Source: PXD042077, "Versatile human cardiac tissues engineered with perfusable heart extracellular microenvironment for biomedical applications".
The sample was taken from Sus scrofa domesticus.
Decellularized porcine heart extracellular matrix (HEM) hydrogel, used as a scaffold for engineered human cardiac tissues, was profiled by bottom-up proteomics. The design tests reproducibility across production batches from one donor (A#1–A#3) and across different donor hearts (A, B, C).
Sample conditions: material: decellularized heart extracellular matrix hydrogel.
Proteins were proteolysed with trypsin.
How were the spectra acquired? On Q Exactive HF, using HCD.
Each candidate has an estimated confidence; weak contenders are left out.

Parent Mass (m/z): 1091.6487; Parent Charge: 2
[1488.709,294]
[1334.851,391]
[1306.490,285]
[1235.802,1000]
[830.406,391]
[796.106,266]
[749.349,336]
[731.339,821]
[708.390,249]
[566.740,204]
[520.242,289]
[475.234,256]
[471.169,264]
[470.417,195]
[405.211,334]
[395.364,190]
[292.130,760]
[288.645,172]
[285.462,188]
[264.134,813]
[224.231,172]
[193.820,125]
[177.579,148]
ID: [Carbamidomethyl]-AYLDQTVVPILLQGLAVLAK (40%)
Fragment assignments:
- y12, 1235.802
- y13, 1334.851
- b2, 292.130
- b3, 405.211
- b4, 520.242
- b6, 749.349
- b6-H2O, 731.339
- b7-H2O, 830.406
- a2, 264.134